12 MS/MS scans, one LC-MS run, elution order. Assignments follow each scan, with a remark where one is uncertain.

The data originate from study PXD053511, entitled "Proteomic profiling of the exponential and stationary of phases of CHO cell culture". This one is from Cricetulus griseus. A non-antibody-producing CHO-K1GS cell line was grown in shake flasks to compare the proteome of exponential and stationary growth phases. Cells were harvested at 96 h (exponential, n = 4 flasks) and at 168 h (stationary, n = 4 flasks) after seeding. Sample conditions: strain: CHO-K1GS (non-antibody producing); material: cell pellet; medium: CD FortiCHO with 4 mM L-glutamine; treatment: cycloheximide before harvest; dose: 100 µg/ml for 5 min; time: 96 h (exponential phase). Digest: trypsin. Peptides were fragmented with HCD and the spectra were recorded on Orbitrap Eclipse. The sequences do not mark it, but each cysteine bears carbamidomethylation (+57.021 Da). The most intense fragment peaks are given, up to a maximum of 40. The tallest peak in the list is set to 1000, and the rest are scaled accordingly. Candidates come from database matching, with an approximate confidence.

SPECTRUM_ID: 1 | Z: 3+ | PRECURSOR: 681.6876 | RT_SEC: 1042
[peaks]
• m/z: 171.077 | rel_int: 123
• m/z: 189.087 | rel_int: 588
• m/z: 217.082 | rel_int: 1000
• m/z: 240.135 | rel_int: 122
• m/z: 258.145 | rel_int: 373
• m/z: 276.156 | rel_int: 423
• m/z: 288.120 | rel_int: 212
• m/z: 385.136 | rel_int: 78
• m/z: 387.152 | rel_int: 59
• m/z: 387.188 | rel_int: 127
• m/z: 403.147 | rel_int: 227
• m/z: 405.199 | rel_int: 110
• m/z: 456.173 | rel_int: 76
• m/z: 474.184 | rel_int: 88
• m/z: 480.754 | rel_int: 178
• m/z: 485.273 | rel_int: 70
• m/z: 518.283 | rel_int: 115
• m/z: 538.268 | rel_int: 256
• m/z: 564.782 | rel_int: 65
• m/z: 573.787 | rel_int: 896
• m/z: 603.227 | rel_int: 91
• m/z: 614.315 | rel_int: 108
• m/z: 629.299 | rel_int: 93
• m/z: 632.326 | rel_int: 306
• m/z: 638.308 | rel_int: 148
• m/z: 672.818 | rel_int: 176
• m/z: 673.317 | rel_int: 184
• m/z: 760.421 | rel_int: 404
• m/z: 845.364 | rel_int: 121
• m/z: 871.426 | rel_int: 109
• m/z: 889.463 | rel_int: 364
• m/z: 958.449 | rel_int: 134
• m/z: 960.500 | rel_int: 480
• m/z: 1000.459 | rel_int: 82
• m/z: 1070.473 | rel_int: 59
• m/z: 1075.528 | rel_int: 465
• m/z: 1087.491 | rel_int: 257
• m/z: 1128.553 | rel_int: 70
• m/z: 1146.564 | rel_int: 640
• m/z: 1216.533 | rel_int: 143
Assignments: -
Assignment: unidentified

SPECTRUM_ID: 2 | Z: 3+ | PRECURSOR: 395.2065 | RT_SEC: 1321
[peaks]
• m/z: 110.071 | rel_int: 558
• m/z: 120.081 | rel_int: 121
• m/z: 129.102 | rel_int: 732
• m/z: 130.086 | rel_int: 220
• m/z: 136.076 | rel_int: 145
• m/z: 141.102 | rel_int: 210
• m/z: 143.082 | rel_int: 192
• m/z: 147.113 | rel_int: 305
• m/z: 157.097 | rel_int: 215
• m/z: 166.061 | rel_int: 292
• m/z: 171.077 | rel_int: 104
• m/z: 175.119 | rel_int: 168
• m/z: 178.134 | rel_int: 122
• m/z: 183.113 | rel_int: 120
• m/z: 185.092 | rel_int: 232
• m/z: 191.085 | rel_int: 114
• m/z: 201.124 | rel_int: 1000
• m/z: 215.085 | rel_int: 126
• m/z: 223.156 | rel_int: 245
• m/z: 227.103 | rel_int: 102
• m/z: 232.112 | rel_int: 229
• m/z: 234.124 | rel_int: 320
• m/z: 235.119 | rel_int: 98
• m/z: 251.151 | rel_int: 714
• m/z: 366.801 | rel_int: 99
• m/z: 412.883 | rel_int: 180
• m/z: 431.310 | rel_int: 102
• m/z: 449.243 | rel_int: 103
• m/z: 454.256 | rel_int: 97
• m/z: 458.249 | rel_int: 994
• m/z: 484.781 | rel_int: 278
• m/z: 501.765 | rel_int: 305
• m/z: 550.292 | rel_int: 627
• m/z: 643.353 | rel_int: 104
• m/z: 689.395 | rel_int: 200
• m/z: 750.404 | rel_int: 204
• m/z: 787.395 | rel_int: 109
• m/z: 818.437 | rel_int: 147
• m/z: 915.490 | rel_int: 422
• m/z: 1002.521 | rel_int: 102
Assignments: -
Assignment: unidentified

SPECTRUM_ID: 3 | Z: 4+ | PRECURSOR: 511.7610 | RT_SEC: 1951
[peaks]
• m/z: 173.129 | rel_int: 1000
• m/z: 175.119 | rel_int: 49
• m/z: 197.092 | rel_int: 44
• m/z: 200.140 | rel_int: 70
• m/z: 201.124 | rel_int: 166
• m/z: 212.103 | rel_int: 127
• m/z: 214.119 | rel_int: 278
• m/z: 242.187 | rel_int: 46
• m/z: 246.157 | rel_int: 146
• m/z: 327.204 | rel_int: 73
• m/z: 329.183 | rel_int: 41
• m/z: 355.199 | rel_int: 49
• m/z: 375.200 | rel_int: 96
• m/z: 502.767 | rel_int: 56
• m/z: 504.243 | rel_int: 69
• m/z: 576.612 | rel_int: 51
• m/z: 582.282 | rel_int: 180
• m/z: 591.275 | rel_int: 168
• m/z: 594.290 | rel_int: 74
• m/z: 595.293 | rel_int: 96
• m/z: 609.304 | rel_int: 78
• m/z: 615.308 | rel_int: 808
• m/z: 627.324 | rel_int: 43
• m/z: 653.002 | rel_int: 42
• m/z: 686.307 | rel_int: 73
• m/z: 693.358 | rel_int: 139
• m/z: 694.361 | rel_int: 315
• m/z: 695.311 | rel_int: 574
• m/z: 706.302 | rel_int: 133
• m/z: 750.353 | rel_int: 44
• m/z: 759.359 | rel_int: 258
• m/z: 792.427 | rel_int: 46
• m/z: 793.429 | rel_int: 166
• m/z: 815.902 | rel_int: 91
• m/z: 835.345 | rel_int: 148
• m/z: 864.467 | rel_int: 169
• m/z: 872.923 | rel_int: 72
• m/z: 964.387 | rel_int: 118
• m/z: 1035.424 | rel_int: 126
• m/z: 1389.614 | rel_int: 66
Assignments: -
Assignment: unknown

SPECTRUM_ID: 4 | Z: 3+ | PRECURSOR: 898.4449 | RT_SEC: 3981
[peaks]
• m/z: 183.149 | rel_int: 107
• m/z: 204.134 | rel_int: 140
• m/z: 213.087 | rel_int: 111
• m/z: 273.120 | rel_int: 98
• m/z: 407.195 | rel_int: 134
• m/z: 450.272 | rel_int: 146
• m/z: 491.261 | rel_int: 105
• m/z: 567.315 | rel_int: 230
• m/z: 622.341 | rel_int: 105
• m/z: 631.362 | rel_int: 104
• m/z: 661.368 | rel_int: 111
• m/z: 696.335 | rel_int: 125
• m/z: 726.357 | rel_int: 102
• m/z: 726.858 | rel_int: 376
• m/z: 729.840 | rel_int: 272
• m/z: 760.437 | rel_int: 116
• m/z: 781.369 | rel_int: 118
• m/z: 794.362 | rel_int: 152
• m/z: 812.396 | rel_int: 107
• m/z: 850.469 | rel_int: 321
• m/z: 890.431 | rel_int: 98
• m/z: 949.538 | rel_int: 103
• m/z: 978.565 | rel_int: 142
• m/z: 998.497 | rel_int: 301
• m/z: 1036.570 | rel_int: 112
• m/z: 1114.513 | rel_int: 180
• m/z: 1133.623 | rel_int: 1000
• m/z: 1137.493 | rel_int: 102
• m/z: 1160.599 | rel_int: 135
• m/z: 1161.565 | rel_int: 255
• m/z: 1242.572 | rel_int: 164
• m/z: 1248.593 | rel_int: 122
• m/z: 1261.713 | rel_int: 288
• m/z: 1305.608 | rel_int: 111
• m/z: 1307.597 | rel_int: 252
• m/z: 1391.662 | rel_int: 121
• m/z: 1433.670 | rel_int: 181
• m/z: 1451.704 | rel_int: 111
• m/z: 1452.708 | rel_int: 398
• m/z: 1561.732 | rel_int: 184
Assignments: -
Assignment: no confident match
A peptide near this m/z would explain some peaks: KYGGPPPDSVYSGQQPSVGTEIFVGK, 3+, precursor 898.79. Ions: 204.134 y2 | 450.272 y4 | 812.396 b8 | 850.469 y8 | 949.538 y9 | 998.497 b10 | 1036.570 y10 | 1133.623 y11 | 1161.565 b11 | 1248.593 b12 | 1305.608 b13 | 1433.670 b14 | 1561.732 b15

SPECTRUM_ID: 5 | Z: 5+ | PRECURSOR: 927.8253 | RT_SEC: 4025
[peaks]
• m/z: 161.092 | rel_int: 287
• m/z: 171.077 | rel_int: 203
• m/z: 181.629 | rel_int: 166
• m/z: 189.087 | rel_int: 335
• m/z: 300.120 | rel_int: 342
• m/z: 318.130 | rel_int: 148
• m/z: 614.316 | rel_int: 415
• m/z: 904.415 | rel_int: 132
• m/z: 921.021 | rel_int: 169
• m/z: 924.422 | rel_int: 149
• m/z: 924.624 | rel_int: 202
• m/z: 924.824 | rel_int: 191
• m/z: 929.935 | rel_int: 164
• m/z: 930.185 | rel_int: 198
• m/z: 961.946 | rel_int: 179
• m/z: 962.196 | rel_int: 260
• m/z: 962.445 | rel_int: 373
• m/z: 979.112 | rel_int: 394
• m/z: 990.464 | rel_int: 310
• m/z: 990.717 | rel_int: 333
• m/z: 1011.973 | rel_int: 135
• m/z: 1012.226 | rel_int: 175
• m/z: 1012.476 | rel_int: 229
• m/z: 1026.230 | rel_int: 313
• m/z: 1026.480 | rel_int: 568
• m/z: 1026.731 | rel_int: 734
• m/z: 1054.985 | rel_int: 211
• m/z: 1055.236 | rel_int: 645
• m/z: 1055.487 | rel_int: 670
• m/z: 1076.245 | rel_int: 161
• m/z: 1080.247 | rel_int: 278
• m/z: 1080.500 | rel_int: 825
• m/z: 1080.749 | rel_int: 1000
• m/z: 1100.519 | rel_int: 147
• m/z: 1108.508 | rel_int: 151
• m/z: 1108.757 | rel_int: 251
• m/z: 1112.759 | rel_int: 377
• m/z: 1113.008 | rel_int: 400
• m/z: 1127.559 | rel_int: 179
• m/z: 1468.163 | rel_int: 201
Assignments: -
Assignment: no reliable match

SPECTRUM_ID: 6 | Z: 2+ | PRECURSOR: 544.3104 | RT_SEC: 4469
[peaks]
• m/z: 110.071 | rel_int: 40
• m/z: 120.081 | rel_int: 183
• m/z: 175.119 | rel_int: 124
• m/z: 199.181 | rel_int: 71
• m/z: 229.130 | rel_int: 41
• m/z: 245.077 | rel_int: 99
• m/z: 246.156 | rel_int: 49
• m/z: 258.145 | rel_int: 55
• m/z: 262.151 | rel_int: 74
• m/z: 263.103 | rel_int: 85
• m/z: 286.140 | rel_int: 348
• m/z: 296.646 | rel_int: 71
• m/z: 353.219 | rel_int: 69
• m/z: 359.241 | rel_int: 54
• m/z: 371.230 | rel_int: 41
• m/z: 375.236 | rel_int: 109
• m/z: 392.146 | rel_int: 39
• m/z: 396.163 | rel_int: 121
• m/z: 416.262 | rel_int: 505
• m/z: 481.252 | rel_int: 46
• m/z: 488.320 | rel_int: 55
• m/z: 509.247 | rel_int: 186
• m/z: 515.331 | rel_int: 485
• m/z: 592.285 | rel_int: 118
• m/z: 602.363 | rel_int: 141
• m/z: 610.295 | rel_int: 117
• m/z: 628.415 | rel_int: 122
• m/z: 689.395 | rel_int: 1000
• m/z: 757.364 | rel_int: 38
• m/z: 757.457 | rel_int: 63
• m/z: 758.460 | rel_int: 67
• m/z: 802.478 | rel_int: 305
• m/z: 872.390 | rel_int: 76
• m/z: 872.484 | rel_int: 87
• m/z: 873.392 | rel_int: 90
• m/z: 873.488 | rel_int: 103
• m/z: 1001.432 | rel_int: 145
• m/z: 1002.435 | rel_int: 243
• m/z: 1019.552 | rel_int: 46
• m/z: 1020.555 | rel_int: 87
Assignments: 175.119 y1 | 258.145 a2 | 262.151 y2 | 286.140 b2 | 602.363 y5 | 802.478 y7
Assignment: (+42.01)-KDSLVLQSR - low
Looks chimeric with: HSGNITFDEIVGIAR, 3+, precursor 543.62. Ions: 246.156 y2 | 359.241 y3 | 396.163 b4 | 416.262 y4 | 509.247 b5 | 515.331 y5 | 610.295 b6 | 628.415 y6 | 757.364 b7 | 757.457 y7 | 872.390 b8 | 872.484 y8 | 1001.432 b9 | 1019.552 y9

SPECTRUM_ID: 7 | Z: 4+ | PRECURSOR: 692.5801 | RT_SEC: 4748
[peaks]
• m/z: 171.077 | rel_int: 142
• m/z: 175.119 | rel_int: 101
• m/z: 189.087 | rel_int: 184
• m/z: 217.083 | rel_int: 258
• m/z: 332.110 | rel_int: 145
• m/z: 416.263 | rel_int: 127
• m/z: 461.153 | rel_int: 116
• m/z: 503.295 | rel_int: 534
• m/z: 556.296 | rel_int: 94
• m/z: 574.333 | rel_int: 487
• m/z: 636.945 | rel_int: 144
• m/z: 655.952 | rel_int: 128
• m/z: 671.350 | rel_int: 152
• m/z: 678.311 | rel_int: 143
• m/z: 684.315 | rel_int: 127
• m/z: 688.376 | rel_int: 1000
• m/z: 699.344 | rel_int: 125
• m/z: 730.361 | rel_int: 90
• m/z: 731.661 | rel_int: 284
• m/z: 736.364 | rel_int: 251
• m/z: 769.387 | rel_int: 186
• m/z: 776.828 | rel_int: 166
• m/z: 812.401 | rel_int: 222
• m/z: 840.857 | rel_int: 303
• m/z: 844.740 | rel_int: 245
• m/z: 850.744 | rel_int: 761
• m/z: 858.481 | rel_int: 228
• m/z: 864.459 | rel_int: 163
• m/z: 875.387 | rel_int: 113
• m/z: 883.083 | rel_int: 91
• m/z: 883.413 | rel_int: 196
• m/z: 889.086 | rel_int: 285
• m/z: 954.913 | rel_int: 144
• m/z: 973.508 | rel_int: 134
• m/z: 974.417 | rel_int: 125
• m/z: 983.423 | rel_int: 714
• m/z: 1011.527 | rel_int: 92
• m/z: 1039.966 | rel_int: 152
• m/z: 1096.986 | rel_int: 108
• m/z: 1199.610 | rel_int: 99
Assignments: -
Assignment: no peptide assigned

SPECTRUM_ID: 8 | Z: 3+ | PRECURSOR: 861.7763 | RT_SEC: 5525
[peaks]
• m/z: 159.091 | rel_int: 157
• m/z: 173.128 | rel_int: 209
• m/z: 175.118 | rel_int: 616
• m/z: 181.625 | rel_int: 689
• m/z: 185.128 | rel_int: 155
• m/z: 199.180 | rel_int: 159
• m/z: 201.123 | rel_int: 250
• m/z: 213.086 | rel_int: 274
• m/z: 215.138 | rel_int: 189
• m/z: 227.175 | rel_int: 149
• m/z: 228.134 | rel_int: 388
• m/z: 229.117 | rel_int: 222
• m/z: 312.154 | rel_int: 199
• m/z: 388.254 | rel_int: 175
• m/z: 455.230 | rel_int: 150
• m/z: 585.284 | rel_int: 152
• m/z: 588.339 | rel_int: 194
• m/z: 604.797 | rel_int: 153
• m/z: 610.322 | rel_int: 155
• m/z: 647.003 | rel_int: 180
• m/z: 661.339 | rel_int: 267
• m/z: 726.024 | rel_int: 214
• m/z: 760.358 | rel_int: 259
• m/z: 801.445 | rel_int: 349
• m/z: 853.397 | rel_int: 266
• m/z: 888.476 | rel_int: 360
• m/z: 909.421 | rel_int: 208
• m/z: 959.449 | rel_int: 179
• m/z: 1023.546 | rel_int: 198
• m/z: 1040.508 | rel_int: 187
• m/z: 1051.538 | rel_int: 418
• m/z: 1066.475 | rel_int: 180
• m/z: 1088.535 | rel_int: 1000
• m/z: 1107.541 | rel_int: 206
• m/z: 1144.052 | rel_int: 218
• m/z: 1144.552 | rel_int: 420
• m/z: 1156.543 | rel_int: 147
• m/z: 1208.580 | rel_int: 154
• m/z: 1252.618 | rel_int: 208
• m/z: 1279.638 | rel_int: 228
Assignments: -
Assignment: none found

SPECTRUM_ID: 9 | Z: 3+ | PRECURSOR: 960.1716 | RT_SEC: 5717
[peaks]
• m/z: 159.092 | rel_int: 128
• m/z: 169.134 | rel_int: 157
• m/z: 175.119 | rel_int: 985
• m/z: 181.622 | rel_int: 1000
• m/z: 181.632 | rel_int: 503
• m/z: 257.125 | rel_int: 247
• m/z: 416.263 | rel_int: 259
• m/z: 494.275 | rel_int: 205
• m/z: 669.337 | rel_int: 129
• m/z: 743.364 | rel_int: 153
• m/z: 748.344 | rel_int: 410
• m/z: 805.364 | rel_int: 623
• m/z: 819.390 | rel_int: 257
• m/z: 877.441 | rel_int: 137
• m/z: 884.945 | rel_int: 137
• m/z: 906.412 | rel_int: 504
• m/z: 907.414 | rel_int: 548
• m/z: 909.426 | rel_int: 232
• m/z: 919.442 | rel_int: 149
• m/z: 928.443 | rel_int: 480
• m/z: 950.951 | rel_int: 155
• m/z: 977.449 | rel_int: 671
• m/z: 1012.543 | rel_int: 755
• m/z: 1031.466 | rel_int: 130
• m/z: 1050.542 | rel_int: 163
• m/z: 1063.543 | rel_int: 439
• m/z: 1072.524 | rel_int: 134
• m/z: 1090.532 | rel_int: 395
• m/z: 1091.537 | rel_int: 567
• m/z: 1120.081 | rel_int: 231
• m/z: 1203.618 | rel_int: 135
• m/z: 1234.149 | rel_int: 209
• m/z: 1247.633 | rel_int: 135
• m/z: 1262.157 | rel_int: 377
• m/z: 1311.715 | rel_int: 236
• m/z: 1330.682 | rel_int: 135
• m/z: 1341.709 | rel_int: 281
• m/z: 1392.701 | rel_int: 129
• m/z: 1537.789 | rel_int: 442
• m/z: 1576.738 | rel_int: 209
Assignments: -
Assignment: no reliable match
A peptide near this m/z would explain some peaks: AIHTAPVASMAFDATSTLLATGGCDGAIR, 3+, precursor 959.14. Ions: 175.119 y1 | 416.263 y4 | 494.275 b5 | 748.344 y7 | 805.364 y8 | 906.412 y9 | 977.449 y10 | 1050.542 b11 | 1090.532 y11 | 1203.618 y12

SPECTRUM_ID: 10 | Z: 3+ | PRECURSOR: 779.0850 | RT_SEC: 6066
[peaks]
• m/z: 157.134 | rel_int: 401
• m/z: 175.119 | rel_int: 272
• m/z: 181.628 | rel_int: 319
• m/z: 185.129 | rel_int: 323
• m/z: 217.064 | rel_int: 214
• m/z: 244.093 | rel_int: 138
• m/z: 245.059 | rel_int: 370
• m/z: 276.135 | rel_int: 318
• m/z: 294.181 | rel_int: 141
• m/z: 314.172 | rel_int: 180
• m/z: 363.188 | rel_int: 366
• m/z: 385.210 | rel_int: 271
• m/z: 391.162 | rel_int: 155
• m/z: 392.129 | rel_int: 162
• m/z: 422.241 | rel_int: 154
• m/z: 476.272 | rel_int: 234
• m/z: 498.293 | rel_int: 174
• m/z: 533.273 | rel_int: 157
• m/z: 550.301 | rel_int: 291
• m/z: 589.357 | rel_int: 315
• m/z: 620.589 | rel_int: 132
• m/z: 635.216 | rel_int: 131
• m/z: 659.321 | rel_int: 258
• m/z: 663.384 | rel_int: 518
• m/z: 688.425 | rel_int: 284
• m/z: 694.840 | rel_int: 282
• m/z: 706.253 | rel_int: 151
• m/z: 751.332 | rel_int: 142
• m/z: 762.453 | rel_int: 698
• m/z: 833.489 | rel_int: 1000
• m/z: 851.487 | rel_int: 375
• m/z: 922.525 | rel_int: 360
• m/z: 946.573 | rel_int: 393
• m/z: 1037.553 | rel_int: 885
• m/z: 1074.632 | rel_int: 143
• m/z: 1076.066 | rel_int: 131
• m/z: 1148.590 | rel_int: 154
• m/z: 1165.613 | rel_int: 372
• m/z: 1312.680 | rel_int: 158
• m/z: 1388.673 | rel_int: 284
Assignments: -
Assignment: no peptide assigned
A peptide near this m/z would explain some peaks: AIEALKEFNEDGALAVLQQFK, 3+, precursor 778.75. Ions: 185.129 b2 | 294.181 y2 | 314.172 b3 | 385.210 b4 | 422.241 y3 | 498.293 b5 | 550.301 y4 | 663.384 y5 | 762.453 y6 | 833.489 y7 | 946.573 y8 | 1074.632 y10 | 1388.673 b13

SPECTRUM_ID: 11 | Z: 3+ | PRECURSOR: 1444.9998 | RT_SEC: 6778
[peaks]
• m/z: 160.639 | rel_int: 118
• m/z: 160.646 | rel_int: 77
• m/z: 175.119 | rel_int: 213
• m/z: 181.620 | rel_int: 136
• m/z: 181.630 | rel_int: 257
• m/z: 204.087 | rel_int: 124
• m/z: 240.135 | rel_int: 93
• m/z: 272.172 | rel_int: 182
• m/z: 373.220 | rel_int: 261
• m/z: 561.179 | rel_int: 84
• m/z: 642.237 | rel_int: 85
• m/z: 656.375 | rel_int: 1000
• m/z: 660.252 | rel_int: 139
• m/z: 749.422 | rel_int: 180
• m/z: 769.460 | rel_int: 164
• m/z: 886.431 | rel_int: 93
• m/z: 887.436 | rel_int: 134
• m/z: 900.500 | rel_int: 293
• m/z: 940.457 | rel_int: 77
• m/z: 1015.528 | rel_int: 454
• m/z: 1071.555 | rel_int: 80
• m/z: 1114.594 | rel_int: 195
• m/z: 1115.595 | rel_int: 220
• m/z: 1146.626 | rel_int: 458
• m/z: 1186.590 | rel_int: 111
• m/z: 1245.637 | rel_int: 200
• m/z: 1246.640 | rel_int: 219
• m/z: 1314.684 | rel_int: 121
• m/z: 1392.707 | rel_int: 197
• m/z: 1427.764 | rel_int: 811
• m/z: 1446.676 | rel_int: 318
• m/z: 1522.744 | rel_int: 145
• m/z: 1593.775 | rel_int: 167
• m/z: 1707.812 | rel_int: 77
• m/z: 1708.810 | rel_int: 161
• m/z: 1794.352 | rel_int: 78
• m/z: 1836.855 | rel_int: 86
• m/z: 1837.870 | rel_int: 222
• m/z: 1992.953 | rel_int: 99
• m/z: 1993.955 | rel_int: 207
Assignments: -
Assignment: unknown

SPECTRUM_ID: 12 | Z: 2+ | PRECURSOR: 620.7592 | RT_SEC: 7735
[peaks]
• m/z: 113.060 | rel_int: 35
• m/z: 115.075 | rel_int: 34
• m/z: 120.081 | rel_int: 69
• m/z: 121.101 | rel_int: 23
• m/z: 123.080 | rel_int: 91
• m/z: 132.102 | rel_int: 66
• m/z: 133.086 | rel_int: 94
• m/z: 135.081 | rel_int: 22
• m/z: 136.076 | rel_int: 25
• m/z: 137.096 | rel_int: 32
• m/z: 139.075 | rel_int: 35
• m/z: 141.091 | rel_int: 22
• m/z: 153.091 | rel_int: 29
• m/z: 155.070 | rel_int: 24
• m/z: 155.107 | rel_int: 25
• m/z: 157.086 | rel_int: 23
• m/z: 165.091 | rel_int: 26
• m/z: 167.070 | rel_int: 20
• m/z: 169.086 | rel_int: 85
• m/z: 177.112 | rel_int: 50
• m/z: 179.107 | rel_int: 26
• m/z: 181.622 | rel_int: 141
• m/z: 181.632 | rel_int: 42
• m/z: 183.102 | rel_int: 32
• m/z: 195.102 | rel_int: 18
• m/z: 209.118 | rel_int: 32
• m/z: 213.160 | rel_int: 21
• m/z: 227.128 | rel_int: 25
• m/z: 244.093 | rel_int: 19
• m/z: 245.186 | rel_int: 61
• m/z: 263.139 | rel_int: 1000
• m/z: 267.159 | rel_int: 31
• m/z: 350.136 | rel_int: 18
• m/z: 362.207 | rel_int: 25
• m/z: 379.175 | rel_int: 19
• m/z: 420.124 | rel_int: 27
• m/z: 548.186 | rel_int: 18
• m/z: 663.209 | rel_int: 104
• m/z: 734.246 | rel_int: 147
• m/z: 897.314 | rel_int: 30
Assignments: -
Assignment: no confident match